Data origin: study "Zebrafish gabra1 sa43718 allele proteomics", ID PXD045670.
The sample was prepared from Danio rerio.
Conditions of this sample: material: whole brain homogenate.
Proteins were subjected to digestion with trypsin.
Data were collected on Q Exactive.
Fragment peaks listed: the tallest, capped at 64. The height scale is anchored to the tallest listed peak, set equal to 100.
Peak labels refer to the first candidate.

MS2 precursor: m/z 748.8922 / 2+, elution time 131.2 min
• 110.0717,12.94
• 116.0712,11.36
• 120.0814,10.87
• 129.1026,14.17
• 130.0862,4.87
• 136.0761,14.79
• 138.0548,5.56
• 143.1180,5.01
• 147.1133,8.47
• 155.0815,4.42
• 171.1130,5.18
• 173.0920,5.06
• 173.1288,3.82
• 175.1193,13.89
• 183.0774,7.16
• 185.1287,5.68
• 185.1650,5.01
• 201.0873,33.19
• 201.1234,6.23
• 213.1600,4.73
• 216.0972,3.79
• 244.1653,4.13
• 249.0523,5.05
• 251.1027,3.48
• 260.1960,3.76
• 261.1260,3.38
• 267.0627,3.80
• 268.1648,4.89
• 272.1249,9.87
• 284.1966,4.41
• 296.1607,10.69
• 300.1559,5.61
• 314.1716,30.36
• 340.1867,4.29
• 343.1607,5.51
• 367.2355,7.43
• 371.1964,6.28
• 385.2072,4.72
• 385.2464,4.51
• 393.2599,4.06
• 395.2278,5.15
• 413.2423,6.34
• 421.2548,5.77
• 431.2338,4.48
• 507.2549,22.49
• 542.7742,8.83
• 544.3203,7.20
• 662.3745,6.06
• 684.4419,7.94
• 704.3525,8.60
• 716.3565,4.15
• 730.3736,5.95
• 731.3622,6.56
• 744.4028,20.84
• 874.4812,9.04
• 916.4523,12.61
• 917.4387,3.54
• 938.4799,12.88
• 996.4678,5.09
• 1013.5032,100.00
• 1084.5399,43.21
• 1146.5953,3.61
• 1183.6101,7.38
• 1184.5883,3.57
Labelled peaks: 143.1180 -> int. VA-CO | 155.0815 -> int. PG | 171.1130 -> int. VA | 173.0920 -> a2 | 175.1193 -> y1 | 183.0774 -> b2-H2O | 185.1287 -> int. AL | 185.1650 -> int. LV-CO | 201.0873 -> b2 | 213.1600 -> int. LV | 268.1648 -> int. VAP | 284.1966 -> int. ALV | 296.1607 -> b3-H2O | 314.1716 -> b3 | 371.1964 -> int. EIQ | 385.2464 -> a4 | 395.2278 -> b4-H2O | 413.2423 -> b4 | 431.2338 -> y3 | 507.2549 -> y9(2+) | 542.7742 -> y10(2+) | 544.3203 -> y4 | 744.4028 -> y6 | 916.4523 -> y8 | 996.4678 -> y9-NH3 | 1013.5032 -> y9 | 1084.5399 -> y10 | 1183.6101 -> y11
Sequence: EALVAPGDAEIQQR, almost certain, 99%
Formula: C63H105N19O23; Calculated monoisotopic mass: 1495.7631 Da; Mass error: +4.5 ppm; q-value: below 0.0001; Source protein: Talin-2a isoform X1 (tln2a, A0AC58FZB3); Taxon: Danio rerio; Neutral mass: 1495.770 Da